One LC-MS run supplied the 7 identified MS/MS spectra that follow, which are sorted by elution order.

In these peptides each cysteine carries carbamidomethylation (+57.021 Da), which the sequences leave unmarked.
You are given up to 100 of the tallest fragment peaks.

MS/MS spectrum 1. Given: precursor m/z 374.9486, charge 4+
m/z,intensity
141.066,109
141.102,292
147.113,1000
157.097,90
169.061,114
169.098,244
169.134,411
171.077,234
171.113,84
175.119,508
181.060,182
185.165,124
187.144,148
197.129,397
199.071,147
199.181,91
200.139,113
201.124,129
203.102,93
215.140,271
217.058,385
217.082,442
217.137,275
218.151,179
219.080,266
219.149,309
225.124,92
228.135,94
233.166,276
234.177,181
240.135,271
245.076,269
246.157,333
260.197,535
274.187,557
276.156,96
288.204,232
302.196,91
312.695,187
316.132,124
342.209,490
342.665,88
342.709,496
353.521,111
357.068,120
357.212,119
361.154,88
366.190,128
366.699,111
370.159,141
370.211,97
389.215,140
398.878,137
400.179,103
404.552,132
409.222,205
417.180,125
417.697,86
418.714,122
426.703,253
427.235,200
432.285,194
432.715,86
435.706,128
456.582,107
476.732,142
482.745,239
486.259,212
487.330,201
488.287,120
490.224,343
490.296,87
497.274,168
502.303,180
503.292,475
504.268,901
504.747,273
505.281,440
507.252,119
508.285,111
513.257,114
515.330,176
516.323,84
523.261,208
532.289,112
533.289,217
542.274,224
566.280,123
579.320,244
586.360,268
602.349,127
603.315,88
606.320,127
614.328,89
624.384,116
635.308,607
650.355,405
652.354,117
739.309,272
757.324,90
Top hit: EGVKTENDHINLK
Estimated confidence: secure
Lower-ranked matches: none close
Observed mass: 1495.765 Da
Marked peaks: 147.113 [y1], 169.061 [b2-H2O], 260.197 [y2], 312.695 [y5(2+)], 357.212 [y3-NH3], 370.211 [y6(2+)], 404.552 [y10(3+)], 418.714 [y7-NH3(2+)], 427.235 [y7(2+)], 456.582 [y12(3+)], 482.745 [y8-H2O(2+)], 487.330 [y4], 497.274 [b5-H2O], 542.274 [y9(2+)], 606.320 [y10(2+)], 624.384 [y5]

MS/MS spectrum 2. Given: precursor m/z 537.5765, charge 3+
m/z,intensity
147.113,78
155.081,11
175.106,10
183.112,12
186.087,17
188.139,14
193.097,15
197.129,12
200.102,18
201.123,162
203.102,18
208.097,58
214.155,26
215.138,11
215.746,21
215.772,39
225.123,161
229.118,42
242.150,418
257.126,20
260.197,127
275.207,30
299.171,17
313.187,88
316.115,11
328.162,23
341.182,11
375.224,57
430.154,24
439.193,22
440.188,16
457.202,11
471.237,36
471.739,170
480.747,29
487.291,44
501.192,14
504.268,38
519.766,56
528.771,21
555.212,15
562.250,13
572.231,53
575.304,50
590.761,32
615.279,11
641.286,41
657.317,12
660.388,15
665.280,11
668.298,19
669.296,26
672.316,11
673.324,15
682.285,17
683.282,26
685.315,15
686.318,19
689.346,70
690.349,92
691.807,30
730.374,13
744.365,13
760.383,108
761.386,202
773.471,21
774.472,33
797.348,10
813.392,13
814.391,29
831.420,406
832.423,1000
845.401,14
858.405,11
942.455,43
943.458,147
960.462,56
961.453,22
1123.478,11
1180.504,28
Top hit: DLTTGYDDNEPDKK
Estimated confidence: probable
Lower-ranked matches: none close
Source protein: PGM2 protein (PGM2, A6QQ11); Species: Bos taurus; Observed mass: 1609.708 Da
Marked peaks: 147.113 [y1], 201.123 [a2], 229.118 [b2], 275.207 [y2], 487.291 [y4], 562.250 [y9(2+)], 590.761 [y10(2+)], 641.286 [y11(2+)], 691.807 [y12(2+)], 730.374 [y6], 845.401 [y7], 1180.504 [y10]
Probably co-isolated: LQAANAEDIK (2+, m/z 536.79): 242.150 [b2], 260.197 [y2], 313.187 [b3], 375.224 [y3], 504.268 [y4], 575.304 [y5], 689.346 [y6], 760.383 [y7], 831.420 [y8]

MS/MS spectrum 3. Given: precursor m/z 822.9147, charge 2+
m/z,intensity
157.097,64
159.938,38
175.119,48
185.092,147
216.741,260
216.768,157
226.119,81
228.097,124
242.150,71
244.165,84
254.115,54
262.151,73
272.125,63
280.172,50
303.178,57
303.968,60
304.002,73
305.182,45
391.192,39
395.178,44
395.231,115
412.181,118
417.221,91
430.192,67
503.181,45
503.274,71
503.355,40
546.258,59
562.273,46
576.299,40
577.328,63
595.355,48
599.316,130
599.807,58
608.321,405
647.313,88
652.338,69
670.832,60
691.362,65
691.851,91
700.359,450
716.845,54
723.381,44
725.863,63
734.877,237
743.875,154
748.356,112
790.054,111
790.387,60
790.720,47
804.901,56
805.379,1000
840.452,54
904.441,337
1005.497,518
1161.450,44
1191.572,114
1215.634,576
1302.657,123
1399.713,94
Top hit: ASSPSPLTVGTTENQR
Estimated confidence: secure
Lower-ranked matches: none close
Source protein: 5'-(N(7)-methylguanosine 5'-triphospho)-[mRNA] hydrolase (DCP1A, A7MAZ9); Species: Bos taurus; Observed mass: 1643.815 Da
Marked peaks: 157.097 [int. VG], 175.119 [y1], 185.092 [int. SP], 228.097 [b3-H2O], 254.115 [int. SSP-H2O], 272.125 [int. SSP], 303.178 [y2], 395.231 [int. PSPL], 412.181 [b5-H2O], 417.221 [y3], 430.192 [b5], 546.258 [y4], 599.316 [y11-H2O(2+)], 599.807 [y11-NH3(2+)], 608.321 [y11(2+)], 647.313 [y5], 691.362 [y13-H2O(2+)], 691.851 [y13-NH3(2+)], 700.359 [y13(2+)], 723.381 [b8-H2O], 734.877 [y14-H2O(2+)], 743.875 [y14(2+)], 748.356 [y6], 805.379 [y7], 840.452 [b9], 904.441 [y8], 1005.497 [y9], 1215.634 [y11], 1302.657 [y12], 1399.713 [y13]

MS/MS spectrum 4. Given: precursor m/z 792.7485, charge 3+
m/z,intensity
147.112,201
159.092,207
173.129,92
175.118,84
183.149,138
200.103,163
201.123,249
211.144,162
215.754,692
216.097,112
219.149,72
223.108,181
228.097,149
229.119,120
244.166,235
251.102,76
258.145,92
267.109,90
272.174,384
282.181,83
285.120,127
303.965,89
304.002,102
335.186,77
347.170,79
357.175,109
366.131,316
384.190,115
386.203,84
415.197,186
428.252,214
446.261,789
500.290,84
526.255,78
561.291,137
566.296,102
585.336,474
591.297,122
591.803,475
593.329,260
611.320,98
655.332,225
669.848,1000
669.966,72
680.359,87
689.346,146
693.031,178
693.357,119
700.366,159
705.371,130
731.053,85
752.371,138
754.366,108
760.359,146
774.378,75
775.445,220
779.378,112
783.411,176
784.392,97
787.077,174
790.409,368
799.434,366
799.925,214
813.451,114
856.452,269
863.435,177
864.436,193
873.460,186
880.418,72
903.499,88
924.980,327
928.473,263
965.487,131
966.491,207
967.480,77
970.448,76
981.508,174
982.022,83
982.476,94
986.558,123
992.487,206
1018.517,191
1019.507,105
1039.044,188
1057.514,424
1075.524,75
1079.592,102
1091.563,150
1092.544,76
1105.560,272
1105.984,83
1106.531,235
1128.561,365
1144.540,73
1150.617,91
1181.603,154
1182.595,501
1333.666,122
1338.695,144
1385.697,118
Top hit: WIDIHNPATNEVIGRVPESTK
Estimated confidence: probable
Lower-ranked matches: none close
Source protein: Methylmalonate-semialdehyde/malonate-semialdehyde dehydrogenase [acylating], mitochondrial (ALDH6A1, Q07536); Species: Bos taurus; Observed mass: 2375.224 Da
Marked peaks: 147.112 [y1], 159.092 [imm(W)], 272.174 [a2], 415.197 [b3], 561.291 [y5], 752.371 [b13(2+)], 779.378 [b6], 787.077 [precursor-NH3(3+)], 799.434 [y15(2+)], 856.452 [y16(2+)], 924.980 [y17(2+)], 981.508 [y18(2+)], 986.558 [y9], 1039.044 [y19(2+)], 1144.540 [b10-H2O]

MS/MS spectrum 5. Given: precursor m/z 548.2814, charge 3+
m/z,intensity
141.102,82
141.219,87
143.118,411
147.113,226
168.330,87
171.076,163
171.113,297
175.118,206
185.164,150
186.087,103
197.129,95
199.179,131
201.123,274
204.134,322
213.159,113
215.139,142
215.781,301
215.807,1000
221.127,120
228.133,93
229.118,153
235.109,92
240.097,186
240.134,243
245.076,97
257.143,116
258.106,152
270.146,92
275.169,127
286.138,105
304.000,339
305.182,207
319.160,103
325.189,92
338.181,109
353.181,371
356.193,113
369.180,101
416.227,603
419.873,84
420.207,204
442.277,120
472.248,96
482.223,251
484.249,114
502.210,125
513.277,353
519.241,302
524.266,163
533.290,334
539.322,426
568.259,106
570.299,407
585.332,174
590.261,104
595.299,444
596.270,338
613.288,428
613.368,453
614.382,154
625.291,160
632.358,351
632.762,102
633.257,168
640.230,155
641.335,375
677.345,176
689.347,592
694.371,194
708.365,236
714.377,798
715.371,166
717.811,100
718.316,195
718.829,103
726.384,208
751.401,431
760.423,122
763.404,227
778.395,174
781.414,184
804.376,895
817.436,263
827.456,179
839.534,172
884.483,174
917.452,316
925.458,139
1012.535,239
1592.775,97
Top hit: QQVQELLDGLDEQK
Estimated confidence: secure
Lower-ranked matches: none close
Source protein: Epidermal growth factor receptor pathway substrate 15 (EPS15, A0A3Q1NM87); Species: Bos taurus; Observed mass: 1641.822 Da
Marked peaks: 147.113 [y1], 240.097 [b2-NH3], 275.169 [y2], 286.138 [int. LDG], 338.181 [b3-H2O], 356.193 [b3], 484.249 [b4], 502.210 [y4-NH3], 519.241 [y4], 596.270 [b5-NH3], 613.288 [b5], 689.347 [y6], 708.365 [b6-H2O], 726.384 [b6], 804.376 [y7], 917.452 [y8], 1012.535 [y9-H2O]
Probably co-isolated: EKPPLTDIGVLYDGK (3+, m/z 548.97): 204.134 [y2], 319.160 [y3], 482.223 [y4], 751.401 [y7], 781.414 [b7]

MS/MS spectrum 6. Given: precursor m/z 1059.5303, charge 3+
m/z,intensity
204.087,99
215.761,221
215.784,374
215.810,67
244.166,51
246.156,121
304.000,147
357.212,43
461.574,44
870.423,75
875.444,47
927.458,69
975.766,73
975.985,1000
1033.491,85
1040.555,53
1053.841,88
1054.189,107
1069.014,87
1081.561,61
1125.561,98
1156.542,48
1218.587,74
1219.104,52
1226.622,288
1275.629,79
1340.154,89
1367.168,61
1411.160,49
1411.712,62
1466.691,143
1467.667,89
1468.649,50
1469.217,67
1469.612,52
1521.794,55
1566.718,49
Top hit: KIDAAQNWLADPNGGPEGEEQIRGALAEAR
Estimated confidence: probable
Lower-ranked matches: none close
Source protein: Vinculin (VCL, A0ABI0NNT6); Species: Bos taurus; Observed mass: 3175.569 Da
Marked peaks: 246.156 [y2], 357.212 [b3], 870.423 [y17(2+)], 927.458 [b8], 975.985 [y19(2+)], 1033.491 [y20(2+)], 1040.555 [b9], 1053.841 [precursor-NH3(3+)], 1069.014 [y21(2+)], 1125.561 [y22(2+)], 1218.587 [y23(2+)], 1226.622 [b11], 1275.629 [y24(2+)]

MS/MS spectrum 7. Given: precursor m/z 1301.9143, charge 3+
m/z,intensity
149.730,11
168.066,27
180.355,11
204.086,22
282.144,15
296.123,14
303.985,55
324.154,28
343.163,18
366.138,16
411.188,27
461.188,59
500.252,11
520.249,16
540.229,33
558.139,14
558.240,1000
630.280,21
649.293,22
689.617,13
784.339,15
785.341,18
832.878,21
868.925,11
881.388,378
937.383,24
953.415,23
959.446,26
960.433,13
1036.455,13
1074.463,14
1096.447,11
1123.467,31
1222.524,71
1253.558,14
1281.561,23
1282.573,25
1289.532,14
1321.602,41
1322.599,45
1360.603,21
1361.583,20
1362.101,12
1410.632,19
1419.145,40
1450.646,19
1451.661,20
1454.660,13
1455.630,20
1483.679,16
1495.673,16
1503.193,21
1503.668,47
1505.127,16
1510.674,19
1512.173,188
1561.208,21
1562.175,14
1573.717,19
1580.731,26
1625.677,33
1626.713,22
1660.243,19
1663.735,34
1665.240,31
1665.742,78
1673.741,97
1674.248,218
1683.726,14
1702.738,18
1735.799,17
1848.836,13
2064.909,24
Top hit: ADPVHECQWVVENVANTDTLDTQREDPPEPPSEE
Estimated confidence: secure
Lower-ranked matches: none close
Source protein: Niban apoptosis regulator 1 (NIBAN1, F1N2F1); Species: Bos taurus; Observed mass: 3902.721 Da
Marked peaks: 282.144 [int. PPS], 324.154 [int. PPE], 343.163 [int. VEN], 411.188 [int. EPPS], 461.188 [y4], 520.249 [b5], 540.229 [y5-H2O], 558.240 [y5], 649.293 [b6], 784.339 [y7], 881.388 [y8], 937.383 [b8], 1123.467 [b9], 1222.524 [b10], 1281.561 [y11], 1282.573 [y11 M+1], 1321.602 [b11], 1322.599 [b11 M+1], 1450.646 [b12], 1451.661 [b12 M+1], 1454.660 [b25(2+)], 1503.668 [b26-NH3(2+)], 1510.674 [y13], 1512.173 [b26(2+)], 1625.677 [y14], 1663.735 [b14], 1665.240 [b29-NH3(2+)], 1665.742 [b29-NH3(2+) M+1], 1673.741 [b29(2+)], 1674.248 [b29(2+) M+1], 1683.726 [y29-H2O(2+)], 1848.836 [b16], 2064.909 [b18]

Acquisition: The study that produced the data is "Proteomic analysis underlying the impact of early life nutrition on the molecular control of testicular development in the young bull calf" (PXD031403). Derived from Bos taurus. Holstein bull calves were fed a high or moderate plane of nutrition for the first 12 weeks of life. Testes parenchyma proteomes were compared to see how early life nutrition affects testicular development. Sample conditions: material: testes parenchyma. The proteins had been digested by trypsin. Instrument used: Q Exactive. Fragmentation used: HCD.